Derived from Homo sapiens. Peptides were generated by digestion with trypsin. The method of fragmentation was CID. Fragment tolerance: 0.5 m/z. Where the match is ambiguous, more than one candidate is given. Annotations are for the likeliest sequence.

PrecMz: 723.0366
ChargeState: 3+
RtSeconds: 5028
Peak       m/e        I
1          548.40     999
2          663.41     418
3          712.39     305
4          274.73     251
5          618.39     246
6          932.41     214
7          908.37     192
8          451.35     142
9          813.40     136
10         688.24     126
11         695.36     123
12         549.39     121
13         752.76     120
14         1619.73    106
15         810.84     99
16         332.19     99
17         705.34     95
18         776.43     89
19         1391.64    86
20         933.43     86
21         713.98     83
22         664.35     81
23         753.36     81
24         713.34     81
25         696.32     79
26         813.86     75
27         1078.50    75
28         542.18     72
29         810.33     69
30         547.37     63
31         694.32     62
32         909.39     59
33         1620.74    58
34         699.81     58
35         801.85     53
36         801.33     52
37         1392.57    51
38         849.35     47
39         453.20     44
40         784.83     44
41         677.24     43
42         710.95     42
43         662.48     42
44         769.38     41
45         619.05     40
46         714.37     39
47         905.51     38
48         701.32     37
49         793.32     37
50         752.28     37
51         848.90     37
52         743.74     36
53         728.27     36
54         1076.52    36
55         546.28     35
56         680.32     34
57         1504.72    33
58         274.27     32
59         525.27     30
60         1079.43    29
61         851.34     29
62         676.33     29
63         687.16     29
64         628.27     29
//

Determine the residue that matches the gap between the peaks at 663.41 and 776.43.
The step is 113.02; leucine or isoleucine (L/I) has residue mass 113.08 and matches it.

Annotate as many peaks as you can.
  451.35 y1 +K[+304.2071]
  548.40 y2 +P
  274.73 y2 2+
  663.41 y3 +D
  332.19 y3 2+
  776.43 y4 +I
  905.51 y5 +E
  546.28 y6 2+ +W
  618.39 y8 2+ +GS
  699.81 y9 2+ +Y
  813.40 y12 2+ +GLG
  848.90 y13 2+ +A
  542.18 b6
  712.39 b8 +GL
  769.38 b9 +G
  932.41 b10 +Y
  1076.52 b12 +GS
  1391.64 b14 +WE
  1504.72 b15 +I
  752.76 b15 2+
  1619.73 b16 +D
  810.84 b16 2+
  525.27 b6-NH3
  694.32 b8-H2O
  695.36 b8-NH3
  801.33 b16-H2O 2+
  549.39 y2 13C
  664.35 y3 13C
  713.34 b8 13C
  933.43 b10 13C
  1392.57 b14 13C
  1620.74 b16 13C

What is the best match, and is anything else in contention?
NAPSTAGLGYGSWEIDPK[+304.2071]
Assignment confidence: almost certain, 99%

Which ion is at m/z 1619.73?
What appears at m/z 1619.73 is b16, namely the first 16 residues (NAPSTAGLGYGSWEID), charge 1+.

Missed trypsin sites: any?
None were missed.